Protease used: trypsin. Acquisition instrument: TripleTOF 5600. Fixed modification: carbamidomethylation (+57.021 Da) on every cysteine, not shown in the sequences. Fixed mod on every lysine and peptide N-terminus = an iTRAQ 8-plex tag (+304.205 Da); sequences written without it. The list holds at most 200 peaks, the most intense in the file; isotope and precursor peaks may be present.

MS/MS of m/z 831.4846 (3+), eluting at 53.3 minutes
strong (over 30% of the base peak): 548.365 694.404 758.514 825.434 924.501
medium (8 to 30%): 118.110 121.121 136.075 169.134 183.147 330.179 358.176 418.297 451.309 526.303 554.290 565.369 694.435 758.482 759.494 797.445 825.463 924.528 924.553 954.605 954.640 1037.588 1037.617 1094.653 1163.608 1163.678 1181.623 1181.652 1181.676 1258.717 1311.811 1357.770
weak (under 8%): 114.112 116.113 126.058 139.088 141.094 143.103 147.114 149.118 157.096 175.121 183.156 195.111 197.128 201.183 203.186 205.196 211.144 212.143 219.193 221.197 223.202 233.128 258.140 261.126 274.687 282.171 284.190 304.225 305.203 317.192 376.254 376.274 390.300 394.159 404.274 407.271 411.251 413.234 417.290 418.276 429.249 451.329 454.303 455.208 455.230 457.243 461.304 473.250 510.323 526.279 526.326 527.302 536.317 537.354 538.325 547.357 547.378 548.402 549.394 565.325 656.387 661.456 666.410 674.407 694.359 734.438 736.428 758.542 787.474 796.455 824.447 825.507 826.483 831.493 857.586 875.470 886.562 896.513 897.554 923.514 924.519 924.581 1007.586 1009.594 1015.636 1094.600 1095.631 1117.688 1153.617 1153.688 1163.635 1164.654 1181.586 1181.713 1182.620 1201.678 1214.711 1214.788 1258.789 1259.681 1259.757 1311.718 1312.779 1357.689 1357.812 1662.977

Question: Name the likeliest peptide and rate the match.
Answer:
1. LFEMVLGSPPYPVPLPK (99%)

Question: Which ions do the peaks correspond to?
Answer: 114.112 [tag reporter] | 116.113 [tag reporter] | 118.110 [tag reporter] | 121.121 [tag reporter] | 136.075 [immonium Y] | 274.687 [y2++] | 358.176 [int(PPY)] | 390.300 [a1] | 418.297 [b1] | 451.309 [y1] | 455.230 [int(PPYP)] | 457.243 [int(PYPV)] | 547.357 [b2-H2O] | 548.365 [y2] | 565.369 [b2] | 661.456 [y3] | 666.410 [a3] | 694.404 [b3] | 758.514 [y4] | 825.434 [b4] | 825.507 [y13-H2O++] | 857.586 [y5] | 924.519 [b5] | 954.640 [y6] | 1037.588 [b6] | 1117.688 [y7] | 1163.635 [b8-H2O] | 1181.652 [b8] | 1311.811 [y9] | 1357.770 [b10-H2O]

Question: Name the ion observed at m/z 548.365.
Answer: You are looking at y2 at m/z 548.365, which corresponds to the last 2 residues (PK), charge 1+.

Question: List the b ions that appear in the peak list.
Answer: b1, b2, b3, b4, b5, b6 and b8.

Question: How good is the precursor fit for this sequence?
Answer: The m/z should be 831.4864 in theory, so the error is -2.2 ppm.

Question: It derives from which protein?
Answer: MICOS complex subunit MIC60 (IMMT, A0ABI7VZU1), residues 85 to 101.